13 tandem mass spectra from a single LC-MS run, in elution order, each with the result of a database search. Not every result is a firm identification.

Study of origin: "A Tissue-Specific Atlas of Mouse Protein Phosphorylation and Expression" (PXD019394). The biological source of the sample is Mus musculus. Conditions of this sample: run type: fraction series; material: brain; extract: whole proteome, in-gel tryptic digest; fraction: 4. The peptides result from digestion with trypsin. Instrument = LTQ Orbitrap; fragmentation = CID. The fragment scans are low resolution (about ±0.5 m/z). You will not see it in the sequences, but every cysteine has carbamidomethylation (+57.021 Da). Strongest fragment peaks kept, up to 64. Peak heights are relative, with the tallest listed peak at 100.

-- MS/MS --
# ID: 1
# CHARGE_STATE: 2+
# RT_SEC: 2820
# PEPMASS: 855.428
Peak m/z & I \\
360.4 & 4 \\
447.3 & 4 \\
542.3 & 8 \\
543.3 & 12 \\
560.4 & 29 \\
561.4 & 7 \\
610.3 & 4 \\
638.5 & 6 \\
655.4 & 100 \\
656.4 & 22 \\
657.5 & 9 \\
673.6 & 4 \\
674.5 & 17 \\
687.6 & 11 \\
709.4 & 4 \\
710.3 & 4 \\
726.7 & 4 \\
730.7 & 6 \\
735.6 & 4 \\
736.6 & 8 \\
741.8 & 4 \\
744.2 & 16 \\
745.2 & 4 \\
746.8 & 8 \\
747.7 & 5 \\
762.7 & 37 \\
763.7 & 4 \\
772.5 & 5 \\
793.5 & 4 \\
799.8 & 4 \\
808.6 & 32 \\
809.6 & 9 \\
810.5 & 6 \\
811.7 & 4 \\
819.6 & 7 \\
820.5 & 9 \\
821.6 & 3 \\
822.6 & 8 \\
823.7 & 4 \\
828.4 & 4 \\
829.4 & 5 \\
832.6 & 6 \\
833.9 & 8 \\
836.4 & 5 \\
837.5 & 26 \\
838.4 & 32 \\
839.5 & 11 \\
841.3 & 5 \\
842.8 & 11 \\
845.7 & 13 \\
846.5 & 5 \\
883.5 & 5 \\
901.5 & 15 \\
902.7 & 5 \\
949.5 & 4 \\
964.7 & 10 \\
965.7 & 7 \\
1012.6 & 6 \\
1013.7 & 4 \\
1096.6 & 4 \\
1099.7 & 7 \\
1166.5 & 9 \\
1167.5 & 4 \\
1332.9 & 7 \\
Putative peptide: no peptide assigned

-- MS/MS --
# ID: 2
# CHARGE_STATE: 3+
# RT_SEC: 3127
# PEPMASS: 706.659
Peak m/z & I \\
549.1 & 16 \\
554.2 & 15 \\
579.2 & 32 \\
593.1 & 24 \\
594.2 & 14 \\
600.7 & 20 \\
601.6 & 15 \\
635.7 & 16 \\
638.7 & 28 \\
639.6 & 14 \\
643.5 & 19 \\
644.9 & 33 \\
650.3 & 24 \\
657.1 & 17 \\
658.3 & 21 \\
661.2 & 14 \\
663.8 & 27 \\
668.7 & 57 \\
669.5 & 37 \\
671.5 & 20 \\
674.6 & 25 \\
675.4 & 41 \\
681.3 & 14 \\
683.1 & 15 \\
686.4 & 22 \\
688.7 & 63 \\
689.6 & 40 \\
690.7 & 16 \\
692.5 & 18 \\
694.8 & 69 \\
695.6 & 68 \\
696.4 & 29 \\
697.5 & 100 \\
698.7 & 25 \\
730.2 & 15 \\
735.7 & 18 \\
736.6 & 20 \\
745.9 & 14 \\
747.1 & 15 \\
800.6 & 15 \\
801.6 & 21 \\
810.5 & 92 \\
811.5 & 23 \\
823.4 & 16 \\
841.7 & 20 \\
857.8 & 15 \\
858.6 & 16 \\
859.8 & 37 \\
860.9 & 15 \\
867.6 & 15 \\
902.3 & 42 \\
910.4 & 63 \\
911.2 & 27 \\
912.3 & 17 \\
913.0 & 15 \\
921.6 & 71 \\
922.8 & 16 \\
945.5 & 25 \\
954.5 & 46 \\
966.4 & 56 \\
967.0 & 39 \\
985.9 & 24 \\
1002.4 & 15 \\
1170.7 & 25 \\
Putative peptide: NPSTVEVFDLAQSN(+0.98)SEHSR
Conf.: 35%
Next best: something else, probability 65%
Peak annotations:
668.7,y18+++
694.8,b13++
730.2,y6
745.9,y13++
810.5,y14++
859.8,y15++
910.4,y16++
945.5,y8
1002.4,y18++

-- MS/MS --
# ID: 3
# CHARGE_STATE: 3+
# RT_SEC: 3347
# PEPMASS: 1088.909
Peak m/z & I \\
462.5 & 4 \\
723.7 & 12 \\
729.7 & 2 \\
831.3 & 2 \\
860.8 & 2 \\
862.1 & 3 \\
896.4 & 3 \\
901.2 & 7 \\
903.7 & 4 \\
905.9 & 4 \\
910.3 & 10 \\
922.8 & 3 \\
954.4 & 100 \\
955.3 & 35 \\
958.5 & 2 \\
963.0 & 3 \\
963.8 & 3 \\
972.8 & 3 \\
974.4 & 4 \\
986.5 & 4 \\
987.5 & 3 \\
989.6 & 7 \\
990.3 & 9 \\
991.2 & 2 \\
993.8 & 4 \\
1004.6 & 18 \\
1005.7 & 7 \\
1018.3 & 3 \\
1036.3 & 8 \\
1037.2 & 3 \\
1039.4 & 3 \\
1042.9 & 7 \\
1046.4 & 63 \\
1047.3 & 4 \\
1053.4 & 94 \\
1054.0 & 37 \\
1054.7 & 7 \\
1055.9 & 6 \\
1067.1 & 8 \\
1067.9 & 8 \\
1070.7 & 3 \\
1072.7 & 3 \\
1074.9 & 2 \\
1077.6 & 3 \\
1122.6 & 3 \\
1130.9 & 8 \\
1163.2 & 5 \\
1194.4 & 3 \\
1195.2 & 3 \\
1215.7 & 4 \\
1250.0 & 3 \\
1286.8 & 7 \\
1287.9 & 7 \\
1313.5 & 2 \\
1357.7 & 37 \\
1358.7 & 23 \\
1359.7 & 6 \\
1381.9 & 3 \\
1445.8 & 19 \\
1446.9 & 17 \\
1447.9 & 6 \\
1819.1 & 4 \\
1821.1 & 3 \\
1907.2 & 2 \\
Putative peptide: KLSTTGSSDGGVPVAPPPAVPSSGLPASVM(+15.99)TNIR via the M+1 peak
Conf.: 90%
Backbone bonds with an ion: 8 of 33
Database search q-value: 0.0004
Protein match: TSC22 domain family protein 1 (Tsc22d1, P62500)
Species: Mus musculus
Peak annotations:
723.7,y14++
860.8,b19++
910.3,b20++
954.4,y19++
958.5,b21++
974.4,b11-NH3
986.5,y9-H2O
989.6,y20++
1004.6,y9
1005.7,y9 isotope
1039.4,y21++
1130.9,b25++
1194.4,y25++
1286.8,b14
1357.7,b15
1358.7,b15 isotope
1445.8,y14
1446.9,y14 isotope
1819.1,b20
1907.2,y19

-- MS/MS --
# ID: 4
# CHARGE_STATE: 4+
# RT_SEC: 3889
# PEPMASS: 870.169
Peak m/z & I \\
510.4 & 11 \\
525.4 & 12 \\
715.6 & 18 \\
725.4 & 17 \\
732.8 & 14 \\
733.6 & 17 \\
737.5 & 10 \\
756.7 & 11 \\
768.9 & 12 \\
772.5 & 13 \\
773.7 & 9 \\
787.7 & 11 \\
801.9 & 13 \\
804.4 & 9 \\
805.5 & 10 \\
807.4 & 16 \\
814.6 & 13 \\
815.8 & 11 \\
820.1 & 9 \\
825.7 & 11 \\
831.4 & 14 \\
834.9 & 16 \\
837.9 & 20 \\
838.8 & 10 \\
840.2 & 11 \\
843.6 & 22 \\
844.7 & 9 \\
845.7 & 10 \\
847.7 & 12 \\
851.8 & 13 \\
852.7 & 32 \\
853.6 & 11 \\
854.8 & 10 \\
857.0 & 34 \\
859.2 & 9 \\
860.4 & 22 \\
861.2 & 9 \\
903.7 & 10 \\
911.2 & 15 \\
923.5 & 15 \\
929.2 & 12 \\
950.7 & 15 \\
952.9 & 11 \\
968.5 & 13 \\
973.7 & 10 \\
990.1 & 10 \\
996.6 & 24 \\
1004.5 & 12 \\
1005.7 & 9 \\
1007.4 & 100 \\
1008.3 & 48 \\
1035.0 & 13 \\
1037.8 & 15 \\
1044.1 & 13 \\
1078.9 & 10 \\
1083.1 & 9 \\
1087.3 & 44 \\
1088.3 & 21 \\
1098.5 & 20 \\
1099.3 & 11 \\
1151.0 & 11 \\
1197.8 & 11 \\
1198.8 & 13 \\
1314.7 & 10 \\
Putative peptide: EACNEAETVATQCPAPLIHSVDPLTGPIDGGTR via the M+1 peak
Conf.: 90%
Backbone bonds with an ion: 9 of 32
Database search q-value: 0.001
Protein match: Plexin-B1 (Plxnb1, Q8CJH3)
Species: Mus musculus
Peak annotations:
715.6,y7
772.5,y8
804.4,b7
968.5,y10-H2O
1004.5,b9
1007.4,y20++
1087.3,y21++
1151.0,y22++
1197.8,b22++
1198.8,y12

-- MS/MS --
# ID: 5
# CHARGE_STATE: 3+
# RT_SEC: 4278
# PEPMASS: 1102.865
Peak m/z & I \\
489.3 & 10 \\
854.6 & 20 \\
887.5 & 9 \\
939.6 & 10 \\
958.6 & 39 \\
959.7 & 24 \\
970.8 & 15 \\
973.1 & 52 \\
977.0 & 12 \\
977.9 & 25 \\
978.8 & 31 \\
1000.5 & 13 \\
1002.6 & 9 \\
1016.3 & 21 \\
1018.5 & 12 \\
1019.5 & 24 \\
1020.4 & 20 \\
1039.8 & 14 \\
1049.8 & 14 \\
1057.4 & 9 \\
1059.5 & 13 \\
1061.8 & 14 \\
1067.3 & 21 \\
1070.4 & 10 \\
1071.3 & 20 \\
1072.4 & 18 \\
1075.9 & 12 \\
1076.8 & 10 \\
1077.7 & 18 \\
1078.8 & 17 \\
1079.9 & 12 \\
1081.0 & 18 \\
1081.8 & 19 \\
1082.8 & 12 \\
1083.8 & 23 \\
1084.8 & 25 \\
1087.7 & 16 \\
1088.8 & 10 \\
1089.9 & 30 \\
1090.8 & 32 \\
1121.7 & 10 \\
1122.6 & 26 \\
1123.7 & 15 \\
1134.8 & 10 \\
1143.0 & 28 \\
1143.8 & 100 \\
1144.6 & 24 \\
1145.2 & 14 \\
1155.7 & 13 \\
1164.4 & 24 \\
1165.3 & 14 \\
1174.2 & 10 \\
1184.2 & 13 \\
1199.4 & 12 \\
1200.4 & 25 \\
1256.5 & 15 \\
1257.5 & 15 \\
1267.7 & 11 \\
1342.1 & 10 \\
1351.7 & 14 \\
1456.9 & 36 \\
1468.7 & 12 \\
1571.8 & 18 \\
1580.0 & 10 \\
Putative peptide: GQEHTIDELKQDSFPISLEQAVTDAAM(+15.99)TSK via the M+1 peak
Conf.: 15%
Next best: GQEHTIDELKQ(+0.98)DSFPISLEQAVTDAAM(+15.99)TSK, probability 15%; GQEHTIDELKQDSFPISLEQ(+0.98)AVTDAAM(+15.99)TSK, probability 10%; something else, probability 60%
Peak annotations (first sequence):
854.6,b15-H2O++
939.6,y9
1084.8,b19++
1184.2,b21++
1267.7,y12
1342.1,b24++

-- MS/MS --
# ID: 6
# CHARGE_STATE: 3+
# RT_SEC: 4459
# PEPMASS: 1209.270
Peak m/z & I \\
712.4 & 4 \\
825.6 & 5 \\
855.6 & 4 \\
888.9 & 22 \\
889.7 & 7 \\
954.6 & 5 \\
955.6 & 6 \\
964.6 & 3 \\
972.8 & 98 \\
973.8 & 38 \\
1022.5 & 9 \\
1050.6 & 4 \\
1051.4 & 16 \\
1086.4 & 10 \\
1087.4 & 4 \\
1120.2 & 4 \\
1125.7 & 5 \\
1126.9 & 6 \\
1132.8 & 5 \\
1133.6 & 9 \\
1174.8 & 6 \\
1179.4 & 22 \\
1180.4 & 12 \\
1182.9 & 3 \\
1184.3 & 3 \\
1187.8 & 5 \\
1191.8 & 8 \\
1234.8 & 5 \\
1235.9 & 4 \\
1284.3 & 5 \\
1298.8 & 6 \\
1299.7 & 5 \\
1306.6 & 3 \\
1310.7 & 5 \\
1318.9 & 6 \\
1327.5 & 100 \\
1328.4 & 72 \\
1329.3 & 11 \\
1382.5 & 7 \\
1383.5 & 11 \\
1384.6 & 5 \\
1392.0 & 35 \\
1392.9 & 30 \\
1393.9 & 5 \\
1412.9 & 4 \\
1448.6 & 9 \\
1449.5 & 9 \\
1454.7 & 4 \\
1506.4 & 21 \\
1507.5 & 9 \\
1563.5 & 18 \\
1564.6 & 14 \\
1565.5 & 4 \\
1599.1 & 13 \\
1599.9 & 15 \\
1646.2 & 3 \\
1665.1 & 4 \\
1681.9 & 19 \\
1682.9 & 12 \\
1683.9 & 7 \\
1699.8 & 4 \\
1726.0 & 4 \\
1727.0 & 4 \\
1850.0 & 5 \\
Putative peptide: EVSLADDIEPAQGEAGVPAPHENPTAQQ(+0.98)IMQLLR
Conf.: 25%
Next best: EVSLADDIEPAQGEAGVPAPHENPTAQQIMQ(+0.98)LLR, probability 20%; EVSLADDIEPAQGEAGVPAPHENPTAQ(+0.98)QIMQLLR, probability 20%; EVSLADDIEPAQGEAGVPAPHEN(+0.98)PTAQQIMQLLR, probability 15%; something else, probability 20%
Protein match: Golgin subfamily A member 2 (Golga2, Q921M4)
Species: Mus musculus
Peak annotations (first sequence):
712.4,b7-H2O
888.9,y15++
954.6,b9-H2O
972.8,y17++
1022.5,y18++
1051.4,y19++ or b10-H2O
1086.4,y20++
1133.6,y32+++
1179.4,y22++
1298.8,b26++
1327.5,y25++
1383.5,y26-H2O++ or y26-NH3++
1392.0,y26++
1448.6,y27++
1454.7,b14
1506.4,y28++
1563.5,y29++
1599.1,y30++
1681.9,b17
1682.9,b17 isotope
1850.0,b19

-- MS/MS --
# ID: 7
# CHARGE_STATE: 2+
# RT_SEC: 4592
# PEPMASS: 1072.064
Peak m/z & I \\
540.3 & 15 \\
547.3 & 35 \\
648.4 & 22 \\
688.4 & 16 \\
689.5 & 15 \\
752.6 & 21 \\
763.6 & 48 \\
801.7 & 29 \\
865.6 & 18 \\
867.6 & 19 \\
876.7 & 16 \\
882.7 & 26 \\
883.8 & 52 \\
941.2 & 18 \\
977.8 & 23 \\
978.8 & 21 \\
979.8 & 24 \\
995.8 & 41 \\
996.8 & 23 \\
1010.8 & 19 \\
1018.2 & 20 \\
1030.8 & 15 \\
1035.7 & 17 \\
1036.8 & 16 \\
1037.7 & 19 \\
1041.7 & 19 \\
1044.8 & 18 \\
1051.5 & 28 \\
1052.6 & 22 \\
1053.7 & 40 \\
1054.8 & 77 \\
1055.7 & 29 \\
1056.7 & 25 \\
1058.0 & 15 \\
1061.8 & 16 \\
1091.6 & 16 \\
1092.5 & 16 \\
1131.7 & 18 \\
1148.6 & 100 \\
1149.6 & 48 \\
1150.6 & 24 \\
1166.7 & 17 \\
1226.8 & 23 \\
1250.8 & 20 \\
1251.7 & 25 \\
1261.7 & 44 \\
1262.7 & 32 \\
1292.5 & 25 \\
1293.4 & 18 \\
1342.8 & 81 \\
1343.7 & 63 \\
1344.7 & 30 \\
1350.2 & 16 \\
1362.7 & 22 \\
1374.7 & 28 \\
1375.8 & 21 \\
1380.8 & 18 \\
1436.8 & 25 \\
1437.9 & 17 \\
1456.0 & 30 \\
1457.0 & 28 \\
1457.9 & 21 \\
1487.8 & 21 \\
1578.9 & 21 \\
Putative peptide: QEAIDVLLLGNTLN(+0.98)SDLADK
Conf.: 85%
Next best: something else, probability 15%
Backbone bonds with an ion: 9 of 19
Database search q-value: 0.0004
Protein match: Synaptojanin-1 (Synj1, Q8CHC4)
Species: Mus musculus
Peak annotations:
540.3,b5-NH3
648.4,y6
752.6,b7-NH3
763.6,y7
865.6,b8-NH3
876.7,y8
882.7,b8
977.8,b9-H2O or y9
995.8,b9
996.8,b9 isotope
1035.7,b10-NH3
1091.6,y10
1131.7,y11-NH3
1148.6,y11
1149.6,y11 isotope
1166.7,b11
1250.8,b12-NH3
1261.7,y12
1262.7,y12 isotope
1374.7,y13
1375.8,y13 isotope
1380.8,b13
1487.8,y14

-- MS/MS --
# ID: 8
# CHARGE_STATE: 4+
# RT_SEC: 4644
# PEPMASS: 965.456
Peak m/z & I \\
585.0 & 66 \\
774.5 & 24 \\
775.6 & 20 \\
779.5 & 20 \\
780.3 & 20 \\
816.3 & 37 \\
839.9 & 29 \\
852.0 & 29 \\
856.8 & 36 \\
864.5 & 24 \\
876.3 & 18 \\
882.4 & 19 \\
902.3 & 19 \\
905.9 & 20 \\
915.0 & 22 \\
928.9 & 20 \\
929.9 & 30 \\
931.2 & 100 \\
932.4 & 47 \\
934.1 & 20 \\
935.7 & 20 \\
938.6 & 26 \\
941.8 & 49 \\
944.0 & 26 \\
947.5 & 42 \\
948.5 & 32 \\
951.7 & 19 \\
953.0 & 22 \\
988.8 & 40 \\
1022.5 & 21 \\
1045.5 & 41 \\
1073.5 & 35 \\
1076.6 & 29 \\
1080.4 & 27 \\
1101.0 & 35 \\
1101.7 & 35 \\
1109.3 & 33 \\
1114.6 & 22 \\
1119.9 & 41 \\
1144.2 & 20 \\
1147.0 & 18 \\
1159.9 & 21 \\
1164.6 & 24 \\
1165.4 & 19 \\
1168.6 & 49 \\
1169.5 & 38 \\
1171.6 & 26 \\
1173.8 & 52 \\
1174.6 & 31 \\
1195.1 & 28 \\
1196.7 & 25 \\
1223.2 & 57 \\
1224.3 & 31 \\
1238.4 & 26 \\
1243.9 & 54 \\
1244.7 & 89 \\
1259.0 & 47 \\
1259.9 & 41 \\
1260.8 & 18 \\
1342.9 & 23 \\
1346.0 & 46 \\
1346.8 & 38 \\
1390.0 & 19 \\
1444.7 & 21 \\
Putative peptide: KNIFESFVDYVAVEQLDGDN(+0.98)KYDAGEHGLQEAEK
Conf.: 70%
Next best: something else, probability 30%
Peak annotations:
585.0,y11++
774.5,y7
816.3,y22+++
839.9,y23+++
931.2,y17++
947.5,b8-H2O
948.5,b8-H2O isotope
988.8,y18++
1022.5,y9-H2O
1045.5,y19++
1076.6,b19-H2O++ or y29+++
1080.4,b9 or y10-NH3
1109.3,y20++
1119.9,y30+++
1168.6,y11
1169.5,y11 isotope
1173.8,y21++
1238.4,b33+++ or y33-H2O+++
1259.0,y23++
1346.0,b23++
1390.0,y25++

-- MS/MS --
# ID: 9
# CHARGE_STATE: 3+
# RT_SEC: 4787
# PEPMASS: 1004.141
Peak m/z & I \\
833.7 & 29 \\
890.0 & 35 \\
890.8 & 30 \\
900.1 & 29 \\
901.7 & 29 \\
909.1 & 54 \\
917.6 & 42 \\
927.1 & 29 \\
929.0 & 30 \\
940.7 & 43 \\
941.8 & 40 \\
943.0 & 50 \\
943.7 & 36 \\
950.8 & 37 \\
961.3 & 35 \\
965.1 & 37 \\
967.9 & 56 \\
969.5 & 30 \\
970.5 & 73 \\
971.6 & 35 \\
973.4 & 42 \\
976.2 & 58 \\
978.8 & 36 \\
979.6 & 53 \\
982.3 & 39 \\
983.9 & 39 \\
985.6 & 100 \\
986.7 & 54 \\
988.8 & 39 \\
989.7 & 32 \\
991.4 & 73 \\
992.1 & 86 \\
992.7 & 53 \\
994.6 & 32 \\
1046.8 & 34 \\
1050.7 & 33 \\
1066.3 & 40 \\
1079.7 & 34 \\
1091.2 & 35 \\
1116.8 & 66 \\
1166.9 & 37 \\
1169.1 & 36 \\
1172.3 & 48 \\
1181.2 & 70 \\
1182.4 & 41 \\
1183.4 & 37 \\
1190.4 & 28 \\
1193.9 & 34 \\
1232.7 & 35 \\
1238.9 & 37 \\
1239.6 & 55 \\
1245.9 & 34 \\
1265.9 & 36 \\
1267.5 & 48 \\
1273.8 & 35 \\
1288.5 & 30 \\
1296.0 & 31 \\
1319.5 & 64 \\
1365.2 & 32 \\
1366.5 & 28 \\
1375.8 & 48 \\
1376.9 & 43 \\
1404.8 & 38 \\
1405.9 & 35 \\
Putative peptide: EKDFEETMDALQADIDQLEAEKAELK via the M+1 peak
Conf.: 45%
Next best: EKDFEETMDALQ(+0.98)ADIDQLEAEKAELK, probability 20%; something else, probability 35%
Peak annotations (first sequence):
943.0,y17++
1066.3,y19++
1116.8,y20++
1181.2,y21++
1245.9,y22++
1273.8,y11
1319.5,y23++
1366.5,b24-H2O++
1375.8,b24++

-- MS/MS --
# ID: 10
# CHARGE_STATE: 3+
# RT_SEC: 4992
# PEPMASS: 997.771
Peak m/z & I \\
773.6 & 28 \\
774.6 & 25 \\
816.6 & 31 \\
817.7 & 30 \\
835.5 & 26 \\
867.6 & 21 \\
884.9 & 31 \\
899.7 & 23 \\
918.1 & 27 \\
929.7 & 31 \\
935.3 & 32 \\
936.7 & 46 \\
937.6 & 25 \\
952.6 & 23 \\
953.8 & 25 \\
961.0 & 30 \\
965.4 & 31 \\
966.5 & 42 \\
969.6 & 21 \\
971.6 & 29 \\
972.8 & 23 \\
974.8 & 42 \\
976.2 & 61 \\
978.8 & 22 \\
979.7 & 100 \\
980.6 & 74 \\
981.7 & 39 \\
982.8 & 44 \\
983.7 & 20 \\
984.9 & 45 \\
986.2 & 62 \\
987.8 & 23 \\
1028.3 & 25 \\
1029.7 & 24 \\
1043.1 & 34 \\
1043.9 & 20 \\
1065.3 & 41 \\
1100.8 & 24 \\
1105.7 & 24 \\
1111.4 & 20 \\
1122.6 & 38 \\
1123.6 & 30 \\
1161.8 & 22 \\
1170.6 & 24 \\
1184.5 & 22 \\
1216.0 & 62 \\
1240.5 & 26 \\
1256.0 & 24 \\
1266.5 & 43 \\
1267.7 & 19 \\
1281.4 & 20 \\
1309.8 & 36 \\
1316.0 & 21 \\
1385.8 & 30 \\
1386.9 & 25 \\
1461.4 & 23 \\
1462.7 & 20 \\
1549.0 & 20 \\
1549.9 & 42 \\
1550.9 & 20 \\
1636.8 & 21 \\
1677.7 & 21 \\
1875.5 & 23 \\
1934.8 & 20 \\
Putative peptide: DVSGAMPDSYSPQ(+0.98)YVEAAWYPWWER
Conf.: 60%
Next best: something else, probability 40%
Peak annotations:
773.6,y5
899.7,b17++
935.3,b18++
936.7,y6
937.6,y6 isotope
984.9,y15++
1028.3,b19++
1122.6,y7
1123.6,y7 isotope
1216.0,y19++

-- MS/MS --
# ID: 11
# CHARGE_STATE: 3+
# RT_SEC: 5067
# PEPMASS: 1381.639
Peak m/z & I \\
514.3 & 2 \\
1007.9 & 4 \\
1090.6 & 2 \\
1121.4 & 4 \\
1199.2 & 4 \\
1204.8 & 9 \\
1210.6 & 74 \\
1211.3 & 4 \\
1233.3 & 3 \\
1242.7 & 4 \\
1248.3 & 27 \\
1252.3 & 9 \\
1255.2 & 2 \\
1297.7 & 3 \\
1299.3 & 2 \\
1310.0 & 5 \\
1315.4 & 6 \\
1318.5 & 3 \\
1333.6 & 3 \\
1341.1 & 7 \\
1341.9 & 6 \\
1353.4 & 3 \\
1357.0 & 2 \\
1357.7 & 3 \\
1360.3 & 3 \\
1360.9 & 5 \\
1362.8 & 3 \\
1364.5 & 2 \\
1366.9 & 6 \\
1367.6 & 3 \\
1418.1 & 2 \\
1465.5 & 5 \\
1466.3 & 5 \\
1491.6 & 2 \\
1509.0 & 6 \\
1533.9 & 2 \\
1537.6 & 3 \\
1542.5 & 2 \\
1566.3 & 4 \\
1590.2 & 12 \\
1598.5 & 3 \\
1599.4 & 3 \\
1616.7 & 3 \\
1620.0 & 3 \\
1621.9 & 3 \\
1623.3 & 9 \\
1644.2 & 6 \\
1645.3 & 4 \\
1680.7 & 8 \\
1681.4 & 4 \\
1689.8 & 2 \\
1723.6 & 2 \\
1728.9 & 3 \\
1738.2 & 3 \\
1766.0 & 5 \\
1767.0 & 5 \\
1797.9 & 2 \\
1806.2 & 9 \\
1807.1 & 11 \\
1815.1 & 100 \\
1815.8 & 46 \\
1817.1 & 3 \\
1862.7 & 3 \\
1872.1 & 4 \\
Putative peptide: LTWIPGDDNNSPITDYVVQFEEDQFQ(+0.98)PGVWHDHSR
Conf.: 50%
Next best: LTWIPGDDNNSPITDYVVQFEEDQ(+0.98)FQPGVWHDHSR, probability 35%; something else, probability 15%
Protein match: Neurofascin (Nfasc, Q810U3)
Species: Mus musculus
Peak annotations (first sequence):
1007.9,y16++
1090.6,y9
1121.4,y18++
1204.8,y31-H2O+++
1210.6,y31+++
1248.3,y32+++
1252.3,y20++
1310.0,y21++
1566.3,y26++
1623.3,y27++
1680.7,y28++
1806.2,b31-H2O++ or y31-H2O++
1815.1,y31++ or b31++
1872.1,y32++

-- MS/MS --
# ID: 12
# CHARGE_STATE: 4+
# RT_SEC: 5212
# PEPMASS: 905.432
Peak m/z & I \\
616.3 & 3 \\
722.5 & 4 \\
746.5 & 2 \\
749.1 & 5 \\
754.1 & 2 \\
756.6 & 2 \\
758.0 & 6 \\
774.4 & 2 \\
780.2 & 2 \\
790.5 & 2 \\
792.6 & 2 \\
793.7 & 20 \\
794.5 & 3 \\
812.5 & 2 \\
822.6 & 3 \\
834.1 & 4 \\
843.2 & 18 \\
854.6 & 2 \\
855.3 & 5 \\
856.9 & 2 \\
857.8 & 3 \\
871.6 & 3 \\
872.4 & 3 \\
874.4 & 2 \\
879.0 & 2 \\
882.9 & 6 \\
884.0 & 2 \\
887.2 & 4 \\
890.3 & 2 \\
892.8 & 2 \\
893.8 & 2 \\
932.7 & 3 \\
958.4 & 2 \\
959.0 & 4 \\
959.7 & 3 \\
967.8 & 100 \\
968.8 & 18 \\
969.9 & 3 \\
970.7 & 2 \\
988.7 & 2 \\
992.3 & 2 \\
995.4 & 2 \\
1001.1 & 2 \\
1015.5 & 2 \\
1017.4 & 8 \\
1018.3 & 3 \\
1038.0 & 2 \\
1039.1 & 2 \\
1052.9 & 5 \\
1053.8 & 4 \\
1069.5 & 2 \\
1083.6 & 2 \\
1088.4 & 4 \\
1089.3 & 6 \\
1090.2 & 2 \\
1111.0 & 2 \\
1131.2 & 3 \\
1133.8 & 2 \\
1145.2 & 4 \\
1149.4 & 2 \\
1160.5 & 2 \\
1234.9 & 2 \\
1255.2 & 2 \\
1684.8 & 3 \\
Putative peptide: DEQDGASADAEPWAAAVPPEWVPIIQ(+0.98)QDIQSQR
Conf.: 40%
Next best: DEQDGASADAEPWAAAVPPEWVPIIQQDIQSQR via the M+1 peak, probability 25%; DEQDGASADAEPWAAAVPPEWVPIIQQ(+0.98)DIQSQR, probability 10%; something else, probability 25%
Peak annotations (first sequence):
616.3,b6
746.5,y6
774.4,b8
793.7,b16++
843.2,b17++
874.4,y7
967.8,y16++
1017.4,y17++
1684.8,b17

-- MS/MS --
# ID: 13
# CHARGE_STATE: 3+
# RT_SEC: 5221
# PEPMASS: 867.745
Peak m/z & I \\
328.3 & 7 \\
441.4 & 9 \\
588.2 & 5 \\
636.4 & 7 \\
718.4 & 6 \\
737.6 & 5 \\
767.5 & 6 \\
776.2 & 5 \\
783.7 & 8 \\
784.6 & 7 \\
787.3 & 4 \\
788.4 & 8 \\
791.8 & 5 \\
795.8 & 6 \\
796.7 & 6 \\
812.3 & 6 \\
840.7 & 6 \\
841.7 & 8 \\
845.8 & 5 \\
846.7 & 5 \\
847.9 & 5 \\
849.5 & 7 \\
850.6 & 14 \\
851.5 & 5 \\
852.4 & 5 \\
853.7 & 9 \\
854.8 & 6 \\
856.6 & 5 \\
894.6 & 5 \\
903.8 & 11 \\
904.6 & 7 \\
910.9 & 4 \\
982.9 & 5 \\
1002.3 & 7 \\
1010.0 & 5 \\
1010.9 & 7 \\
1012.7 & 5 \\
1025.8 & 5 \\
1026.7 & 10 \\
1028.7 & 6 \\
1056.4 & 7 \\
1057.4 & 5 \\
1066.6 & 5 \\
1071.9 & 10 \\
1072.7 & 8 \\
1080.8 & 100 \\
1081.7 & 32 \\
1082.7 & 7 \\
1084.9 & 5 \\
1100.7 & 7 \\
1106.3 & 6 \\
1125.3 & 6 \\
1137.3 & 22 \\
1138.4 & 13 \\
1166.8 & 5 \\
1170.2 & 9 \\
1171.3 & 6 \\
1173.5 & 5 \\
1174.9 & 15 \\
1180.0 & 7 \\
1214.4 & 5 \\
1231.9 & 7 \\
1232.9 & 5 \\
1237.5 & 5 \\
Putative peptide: DVILPEQSPGEFDFNEFFNLDK via the M+1 peak
Conf.: 45%
Next best: DVILPEQ(+0.98)SPGEFDFNEFFNLDK, probability 5%; something else, probability 50%
Peak annotations (first sequence):
328.3,b3
441.4,b4
636.4,y5
718.4,y11++
903.8,y15++
1026.7,y8
1071.9,y18-H2O++ or y18-NH3++
1080.8,y18++
1137.3,y19++
1170.2,b20++